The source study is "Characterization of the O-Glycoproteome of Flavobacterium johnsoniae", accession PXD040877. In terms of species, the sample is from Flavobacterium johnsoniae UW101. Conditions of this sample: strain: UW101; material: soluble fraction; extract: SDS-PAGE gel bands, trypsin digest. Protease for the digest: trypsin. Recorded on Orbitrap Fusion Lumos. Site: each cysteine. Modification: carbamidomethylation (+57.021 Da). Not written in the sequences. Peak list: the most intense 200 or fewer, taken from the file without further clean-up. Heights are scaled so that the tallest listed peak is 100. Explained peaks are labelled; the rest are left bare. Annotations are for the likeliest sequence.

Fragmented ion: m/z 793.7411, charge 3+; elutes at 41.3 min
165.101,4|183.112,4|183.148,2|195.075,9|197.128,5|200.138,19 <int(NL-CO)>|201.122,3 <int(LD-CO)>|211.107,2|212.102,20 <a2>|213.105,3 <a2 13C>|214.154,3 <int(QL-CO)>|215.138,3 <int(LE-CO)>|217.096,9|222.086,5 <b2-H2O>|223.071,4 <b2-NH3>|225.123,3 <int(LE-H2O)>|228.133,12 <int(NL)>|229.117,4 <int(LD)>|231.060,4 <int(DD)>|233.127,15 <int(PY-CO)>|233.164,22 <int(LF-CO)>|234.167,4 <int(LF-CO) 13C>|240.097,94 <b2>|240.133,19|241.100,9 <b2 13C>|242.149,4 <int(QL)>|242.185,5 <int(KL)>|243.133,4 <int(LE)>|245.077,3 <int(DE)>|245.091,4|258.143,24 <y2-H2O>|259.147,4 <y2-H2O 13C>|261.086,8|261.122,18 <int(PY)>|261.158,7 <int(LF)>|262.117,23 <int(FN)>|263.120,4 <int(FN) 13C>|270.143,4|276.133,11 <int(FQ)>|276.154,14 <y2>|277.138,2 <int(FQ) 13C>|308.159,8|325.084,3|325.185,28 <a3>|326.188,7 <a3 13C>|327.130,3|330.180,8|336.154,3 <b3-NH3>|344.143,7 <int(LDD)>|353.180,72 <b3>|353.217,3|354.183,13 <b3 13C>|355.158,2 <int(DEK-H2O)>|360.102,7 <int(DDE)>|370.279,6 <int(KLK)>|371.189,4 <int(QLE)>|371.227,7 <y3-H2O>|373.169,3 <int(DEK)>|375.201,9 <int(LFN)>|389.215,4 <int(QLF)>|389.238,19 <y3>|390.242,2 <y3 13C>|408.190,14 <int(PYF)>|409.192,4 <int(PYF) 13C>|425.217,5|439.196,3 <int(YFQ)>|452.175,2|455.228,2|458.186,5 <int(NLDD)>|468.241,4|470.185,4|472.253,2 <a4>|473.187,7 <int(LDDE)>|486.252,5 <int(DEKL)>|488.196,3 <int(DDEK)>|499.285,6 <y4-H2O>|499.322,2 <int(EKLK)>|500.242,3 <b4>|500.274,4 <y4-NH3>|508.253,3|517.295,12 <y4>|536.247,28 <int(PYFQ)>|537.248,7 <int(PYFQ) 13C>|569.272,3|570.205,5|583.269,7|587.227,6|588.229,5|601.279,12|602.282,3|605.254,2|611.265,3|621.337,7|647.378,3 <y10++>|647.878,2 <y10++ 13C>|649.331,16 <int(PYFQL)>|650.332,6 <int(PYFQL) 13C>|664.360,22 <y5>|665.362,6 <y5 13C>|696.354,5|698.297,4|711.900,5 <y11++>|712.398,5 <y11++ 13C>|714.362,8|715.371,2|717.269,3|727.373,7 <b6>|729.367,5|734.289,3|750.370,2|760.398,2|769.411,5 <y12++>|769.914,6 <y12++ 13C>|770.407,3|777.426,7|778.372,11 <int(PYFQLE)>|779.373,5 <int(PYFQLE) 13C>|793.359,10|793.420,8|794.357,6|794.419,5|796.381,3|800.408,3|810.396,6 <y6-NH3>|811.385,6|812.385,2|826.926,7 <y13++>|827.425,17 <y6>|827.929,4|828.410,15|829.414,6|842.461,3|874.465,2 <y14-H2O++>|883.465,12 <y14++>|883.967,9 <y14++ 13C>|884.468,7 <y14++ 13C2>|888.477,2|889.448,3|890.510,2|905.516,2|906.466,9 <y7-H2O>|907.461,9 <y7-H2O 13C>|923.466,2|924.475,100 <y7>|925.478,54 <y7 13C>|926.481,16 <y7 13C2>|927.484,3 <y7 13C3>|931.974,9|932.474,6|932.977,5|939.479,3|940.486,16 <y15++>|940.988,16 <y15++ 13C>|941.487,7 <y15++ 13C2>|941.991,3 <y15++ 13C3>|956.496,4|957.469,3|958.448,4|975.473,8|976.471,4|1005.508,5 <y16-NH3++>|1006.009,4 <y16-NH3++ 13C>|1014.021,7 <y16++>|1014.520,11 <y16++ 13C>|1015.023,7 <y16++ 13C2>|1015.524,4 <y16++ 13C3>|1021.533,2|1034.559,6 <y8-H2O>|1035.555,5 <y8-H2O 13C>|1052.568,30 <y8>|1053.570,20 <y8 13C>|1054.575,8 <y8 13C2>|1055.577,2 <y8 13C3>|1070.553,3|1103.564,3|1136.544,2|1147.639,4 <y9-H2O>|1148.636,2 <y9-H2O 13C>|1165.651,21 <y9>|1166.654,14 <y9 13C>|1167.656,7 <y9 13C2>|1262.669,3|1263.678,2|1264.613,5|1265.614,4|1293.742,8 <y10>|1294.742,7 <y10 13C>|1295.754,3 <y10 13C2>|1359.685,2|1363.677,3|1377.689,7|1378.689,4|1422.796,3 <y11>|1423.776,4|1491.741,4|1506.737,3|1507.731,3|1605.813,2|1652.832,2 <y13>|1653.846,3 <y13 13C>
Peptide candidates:
- [-17.0265]-QQLFNLDDEKLKPYFQLEK (0.99)
PTMs: cyclisation to pyroglutamate on the N-terminus
Chemical formula: C111H167N25O33
Monoisotopic mass: 2378.2158 Da
Explained intensity: 76%
Bonds covered: 16 of 18
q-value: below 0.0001
Protein match: Peptidase family M3 Oligopeptidase A (Fjoh_0429, A5FMU9)
Species: Flavobacterium johnsoniae
Measured neutral mass: 2378.201 Da
Order not fixed by the main ion series: Q1-Q2, E18-K19